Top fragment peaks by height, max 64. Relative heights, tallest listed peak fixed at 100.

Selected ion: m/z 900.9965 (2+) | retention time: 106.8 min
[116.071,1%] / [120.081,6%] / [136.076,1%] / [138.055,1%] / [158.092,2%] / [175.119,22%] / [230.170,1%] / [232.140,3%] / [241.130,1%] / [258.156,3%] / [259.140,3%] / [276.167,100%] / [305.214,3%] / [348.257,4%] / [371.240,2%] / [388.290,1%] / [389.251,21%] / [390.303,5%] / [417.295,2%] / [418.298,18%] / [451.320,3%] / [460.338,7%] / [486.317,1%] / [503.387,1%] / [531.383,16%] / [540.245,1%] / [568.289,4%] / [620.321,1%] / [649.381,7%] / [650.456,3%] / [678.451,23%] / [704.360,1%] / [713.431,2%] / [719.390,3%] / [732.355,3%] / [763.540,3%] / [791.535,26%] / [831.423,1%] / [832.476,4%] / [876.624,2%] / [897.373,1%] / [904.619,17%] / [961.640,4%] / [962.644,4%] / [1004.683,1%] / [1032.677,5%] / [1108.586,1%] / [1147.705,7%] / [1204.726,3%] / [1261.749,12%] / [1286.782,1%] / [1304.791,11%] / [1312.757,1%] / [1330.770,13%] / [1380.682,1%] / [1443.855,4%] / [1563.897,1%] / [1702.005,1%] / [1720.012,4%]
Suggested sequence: [TMTpro]-LLFLLGADGGC[Trioxidation]ITR
Assignment confidence: probable, 90%
Modified residues: a TMTpro tag on the N-terminus and trioxidation on C11; Explained intensity: 78%; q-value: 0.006; Protein match: NADH-ubiquinone oxidoreductase 75 kDa subunit, mitochondrial (Ndufs1, Q66HF1); Observed mass: 1799.978 Da
Explained peaks: 276.167 y2; 791.535 b4; 678.451 b3; 175.119 y1; 389.251 y3; 418.298 b1; 904.619 b5; 531.383 b2; 1261.749 b10; 1147.705 b8; 120.081 F immonium; 1032.677 b7; 390.303 a1; 962.644 b6 13C; 961.640 b6; 259.140 y2-17; 258.156 y2-18; 305.214 whole tag; 763.540 a4; 650.456 a3; 1204.726 b9; 158.092 y1-17; 371.240 y3-18; 876.624 a5; 540.245 y4; 503.387 a2; 1004.683 a7; 897.373 y9

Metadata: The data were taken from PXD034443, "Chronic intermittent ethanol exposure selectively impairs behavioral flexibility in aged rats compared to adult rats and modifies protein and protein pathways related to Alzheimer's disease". Taxonomy: Rattus norvegicus. Sample details: material: hippocampus; time: young adult (8 weeks old at start); tmt mix: ethanol gavage and water gavage rats; fraction: 22. Protease used: trypsin. Acquisition was done on Q Exactive HF.